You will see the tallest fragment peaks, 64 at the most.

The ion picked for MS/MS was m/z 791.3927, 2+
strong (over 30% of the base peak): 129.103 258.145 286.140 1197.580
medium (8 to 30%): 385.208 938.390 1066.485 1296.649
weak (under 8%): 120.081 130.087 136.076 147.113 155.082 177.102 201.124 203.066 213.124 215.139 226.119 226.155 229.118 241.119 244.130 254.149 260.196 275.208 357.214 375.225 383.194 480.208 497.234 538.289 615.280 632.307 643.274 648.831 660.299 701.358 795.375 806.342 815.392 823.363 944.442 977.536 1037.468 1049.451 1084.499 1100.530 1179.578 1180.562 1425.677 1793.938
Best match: (+57.02)-VEVPGVENYYDKL
Confidence: 0.80
Competing matches: none
Observed mass: 1580.771 Da
Assigned peaks: 129.103 = a1, 136.076 = immonium Y, 155.082 = internal PG, 201.124 = internal EV-CO, 229.118 = internal EV, 244.130 = internal DK, 254.149 = internal VPG, 258.145 = a2, 260.196 = y2, 286.140 = b2, 357.214 = a3, 375.225 = y3, 383.194 = internal EVPG, 385.208 = b3, 497.234 = internal PGVEN, 538.289 = y4, 648.831 = y11++, 660.299 = internal PGVENY, 701.358 = y5, 815.392 = y6, 944.442 = y7, 1100.530 = y9, 1179.578 = y10-H2O, 1180.562 = y10-NH3, 1197.580 = y10, 1296.649 = y11, 1425.677 = y12

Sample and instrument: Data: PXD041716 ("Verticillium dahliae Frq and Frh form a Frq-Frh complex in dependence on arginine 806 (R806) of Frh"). The sample under study is from Verticillium dahliae JR2. Sample conditions: strain: JR2; material: mycelium; medium: simulated xylem medium; time: 2 days; extract: GFP pull-down eluate. Proteolysis was carried out with trypsin. Recorded on Q Exactive HF. Note that fragments of known charge are reported as if singly charged.